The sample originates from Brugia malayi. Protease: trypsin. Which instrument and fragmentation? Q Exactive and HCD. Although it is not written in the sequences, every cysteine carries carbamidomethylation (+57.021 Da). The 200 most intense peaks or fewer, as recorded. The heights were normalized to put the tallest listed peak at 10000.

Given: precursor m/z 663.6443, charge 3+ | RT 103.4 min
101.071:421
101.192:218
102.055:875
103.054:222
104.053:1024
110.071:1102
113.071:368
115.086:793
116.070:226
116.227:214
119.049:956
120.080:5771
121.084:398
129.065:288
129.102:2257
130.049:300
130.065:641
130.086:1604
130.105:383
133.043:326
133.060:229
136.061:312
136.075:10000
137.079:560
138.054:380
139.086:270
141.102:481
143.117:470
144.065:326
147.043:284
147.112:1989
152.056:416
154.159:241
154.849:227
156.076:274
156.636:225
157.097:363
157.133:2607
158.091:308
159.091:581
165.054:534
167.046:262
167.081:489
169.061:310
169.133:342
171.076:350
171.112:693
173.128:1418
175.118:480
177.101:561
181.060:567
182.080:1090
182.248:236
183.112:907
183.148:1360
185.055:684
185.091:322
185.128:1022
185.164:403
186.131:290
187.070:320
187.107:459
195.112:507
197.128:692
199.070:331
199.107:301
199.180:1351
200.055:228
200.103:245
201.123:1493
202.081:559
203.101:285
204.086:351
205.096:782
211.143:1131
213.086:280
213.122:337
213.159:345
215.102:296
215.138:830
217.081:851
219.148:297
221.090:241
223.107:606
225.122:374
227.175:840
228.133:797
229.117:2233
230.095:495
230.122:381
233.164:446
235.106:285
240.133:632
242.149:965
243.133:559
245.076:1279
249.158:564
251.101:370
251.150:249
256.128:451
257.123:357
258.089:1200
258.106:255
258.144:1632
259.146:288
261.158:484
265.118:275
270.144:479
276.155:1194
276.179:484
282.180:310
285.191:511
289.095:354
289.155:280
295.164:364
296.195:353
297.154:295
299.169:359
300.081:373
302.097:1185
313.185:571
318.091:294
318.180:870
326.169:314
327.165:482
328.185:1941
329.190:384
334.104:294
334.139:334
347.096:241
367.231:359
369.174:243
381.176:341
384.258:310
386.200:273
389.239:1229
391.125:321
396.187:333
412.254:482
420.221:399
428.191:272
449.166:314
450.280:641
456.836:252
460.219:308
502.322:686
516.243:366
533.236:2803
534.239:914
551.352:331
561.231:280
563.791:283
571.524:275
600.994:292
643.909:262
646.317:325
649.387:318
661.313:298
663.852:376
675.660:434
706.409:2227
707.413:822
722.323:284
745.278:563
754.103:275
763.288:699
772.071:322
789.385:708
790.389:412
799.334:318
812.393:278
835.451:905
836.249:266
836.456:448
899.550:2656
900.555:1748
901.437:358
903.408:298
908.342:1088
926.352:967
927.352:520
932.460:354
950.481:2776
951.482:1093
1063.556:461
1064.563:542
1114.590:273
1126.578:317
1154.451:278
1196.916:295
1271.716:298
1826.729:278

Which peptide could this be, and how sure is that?
LGGSMDDSYLDEGFLLEK - near certain

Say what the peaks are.
102.06 (E immonium), 104.05 (M immonium), 120.08 (F immonium), 121.08 (F immonium isotope), 129.10 (y1-H2O), 130.09 (y1-NH3), 136.08 (Y immonium), 137.08 (Y immonium isotope), 143.12 (a2), 147.11 (y1), 171.11 (b2), 202.08 (internal GGS), 228.13 (b3), 258.14 (y2-H2O), 259.15 (y2-H2O isotope), 276.16 (y2), 297.15 (b4-H2O), 300.08 (internal DDS-H2O), 302.10 (internal DEG), 318.09 (internal DDS), 318.18 (internal GFL), 334.10 (internal SMD), 334.14 (internal EGF), 389.24 (y3), 391.13 (internal GSMD), 428.19 (b5-H2O), 449.17 (internal DEGF), 502.32 (y4), 533.24 (a6), 534.24 (a6 isotope), 561.23 (b6), 649.39 (y5), 706.41 (y6), 707.41 (y6 isotope), 745.28 (b8-H2O), 763.29 (b8), 835.45 (y7), 836.46 (y7 isotope), 908.34 (b9-H2O), 926.35 (b9), 927.35 (b9 isotope), 932.46 (y8-H2O), 950.48 (y8), 951.48 (y8 isotope), 1063.56 (y9), 1064.56 (y9 isotope), 1154.45 (b11)

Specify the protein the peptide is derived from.
T-complex protein 1 subunit beta (bma-cct-2, A0A0K0IYP3), residues 199 to 216.

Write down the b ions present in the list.
b2, b3, b6, b8, b9 and b11.